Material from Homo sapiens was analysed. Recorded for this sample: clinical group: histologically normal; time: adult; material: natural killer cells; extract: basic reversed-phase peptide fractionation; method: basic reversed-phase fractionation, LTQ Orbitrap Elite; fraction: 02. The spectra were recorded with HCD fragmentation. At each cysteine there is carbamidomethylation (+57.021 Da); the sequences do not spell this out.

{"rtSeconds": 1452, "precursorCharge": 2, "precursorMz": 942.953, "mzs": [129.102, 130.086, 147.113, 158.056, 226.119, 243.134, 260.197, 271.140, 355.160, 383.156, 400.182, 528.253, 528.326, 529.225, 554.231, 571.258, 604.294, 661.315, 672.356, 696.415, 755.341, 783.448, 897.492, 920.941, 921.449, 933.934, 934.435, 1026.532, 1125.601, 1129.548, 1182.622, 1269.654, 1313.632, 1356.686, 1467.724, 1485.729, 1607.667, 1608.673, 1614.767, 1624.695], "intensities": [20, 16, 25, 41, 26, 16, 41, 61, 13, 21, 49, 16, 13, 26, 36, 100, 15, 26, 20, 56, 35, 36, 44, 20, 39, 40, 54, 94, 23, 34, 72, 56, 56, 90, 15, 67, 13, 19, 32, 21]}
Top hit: [Carbamyl]-NLEESSGVENSPAGARPK [99%]
Matched intensity: 64% | Backbone bonds with an ion: 13 of 17 | Source protein: Sec1 family domain-containing protein 1 (SCFD1, Q8WVM8) | Taxon: Homo sapiens | Precursor neutral mass: 1883.891 Da
Peak identities:
147.113: y1
528.326: y5
696.415: y7
783.448: y8
897.492: y9
1026.532: y10
1125.601: y11
1182.622: y12
1269.654: y13
1356.686: y14
1485.729: y15
1614.767: y16
158.056: b1
271.140: b2
400.182: b3
529.225: b4
129.102: y1-H2O
130.086: y1-NH3
1467.724: y15-H2O
383.156: b3-NH3
934.435: prec-NH3^2
226.119: int(PAG)
243.134: int(LE)